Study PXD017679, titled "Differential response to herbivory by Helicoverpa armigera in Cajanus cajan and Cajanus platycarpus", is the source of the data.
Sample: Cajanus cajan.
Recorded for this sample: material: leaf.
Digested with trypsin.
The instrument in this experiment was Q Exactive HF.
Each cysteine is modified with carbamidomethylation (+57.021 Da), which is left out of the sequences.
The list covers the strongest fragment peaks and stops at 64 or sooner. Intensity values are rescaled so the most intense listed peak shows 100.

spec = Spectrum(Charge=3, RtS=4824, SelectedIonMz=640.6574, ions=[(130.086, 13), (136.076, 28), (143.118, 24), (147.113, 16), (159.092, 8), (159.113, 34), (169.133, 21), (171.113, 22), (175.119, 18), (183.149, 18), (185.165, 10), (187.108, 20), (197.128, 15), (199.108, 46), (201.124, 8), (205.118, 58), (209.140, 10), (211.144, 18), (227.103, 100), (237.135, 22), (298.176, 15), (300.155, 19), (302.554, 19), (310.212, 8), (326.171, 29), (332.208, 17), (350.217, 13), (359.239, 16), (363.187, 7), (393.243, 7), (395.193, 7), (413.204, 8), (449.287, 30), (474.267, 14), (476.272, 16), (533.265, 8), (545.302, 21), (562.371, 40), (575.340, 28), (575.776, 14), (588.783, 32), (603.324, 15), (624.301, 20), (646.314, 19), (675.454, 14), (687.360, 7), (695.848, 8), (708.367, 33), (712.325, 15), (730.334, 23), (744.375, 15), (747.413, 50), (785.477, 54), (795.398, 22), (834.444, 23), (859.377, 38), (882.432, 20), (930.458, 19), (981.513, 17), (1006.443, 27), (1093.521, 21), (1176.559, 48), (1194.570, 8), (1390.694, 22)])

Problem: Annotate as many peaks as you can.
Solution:
- y1, 147.113
- y3, 363.187
- y4, 476.272
- y5, 575.340
- y7, 785.477
- y7²⁺, 393.243
- b6, 730.334
- b7, 859.377
- b8, 1006.443
- y1-NH3, 130.086
- b6-H2O, 712.325

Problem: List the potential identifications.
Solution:
1. ESRLEDEFEPIVLSEK (99%)